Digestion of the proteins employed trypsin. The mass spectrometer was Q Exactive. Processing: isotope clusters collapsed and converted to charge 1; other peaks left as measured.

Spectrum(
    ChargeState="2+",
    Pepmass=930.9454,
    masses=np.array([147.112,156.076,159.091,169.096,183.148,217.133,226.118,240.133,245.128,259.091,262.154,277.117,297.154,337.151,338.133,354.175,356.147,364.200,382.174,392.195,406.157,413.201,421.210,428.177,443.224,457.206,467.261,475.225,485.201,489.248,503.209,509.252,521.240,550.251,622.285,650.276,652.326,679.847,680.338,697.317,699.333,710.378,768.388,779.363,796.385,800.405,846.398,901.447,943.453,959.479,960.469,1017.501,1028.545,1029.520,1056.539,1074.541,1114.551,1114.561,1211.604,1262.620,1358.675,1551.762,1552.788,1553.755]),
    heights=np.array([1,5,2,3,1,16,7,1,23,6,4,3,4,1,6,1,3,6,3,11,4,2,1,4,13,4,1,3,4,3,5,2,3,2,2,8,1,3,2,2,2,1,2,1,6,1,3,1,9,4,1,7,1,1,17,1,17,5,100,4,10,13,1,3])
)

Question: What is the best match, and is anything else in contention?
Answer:
  EEPFFPPPEEFVFIH (0.99)

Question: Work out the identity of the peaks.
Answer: 156.08 [y1] | 217.13 [int(PF-CO)] | 245.13 [int(PF)] | 259.09 [b2] | 277.12 [int(EF)] | 338.13 [b3-H2O] | 356.15 [b3] | 392.20 [int(PFF)] | 406.16 [int(EEF)] | 485.20 [b4-H2O] | 489.25 [int(PFFP)] | 503.21 [b4] | 509.25 [y8++] | 521.24 [int(EPFF)] | 550.25 [int(PPPEE)] | 622.29 [a5] | 650.28 [b5] | 679.85 [y11++] | 697.32 [int(PPPEEF)] | 699.33 [int(PPEEFV)] | 1017.50 [y8] | 1114.56 [y9] | 1211.60 [y10] | 1358.68 [y11]

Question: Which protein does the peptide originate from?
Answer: Heterogeneous nuclear ribonucleoprotein U-like protein 2 (HNRNPUL2, Q1KMD3), residues 418 to 432.

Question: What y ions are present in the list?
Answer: y1, y8, y9, y10 and y11.

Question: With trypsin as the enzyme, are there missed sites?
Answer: The peptide contains none.

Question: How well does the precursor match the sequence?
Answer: The error is -0.4 ppm relative to the theoretical m/z of 930.9458.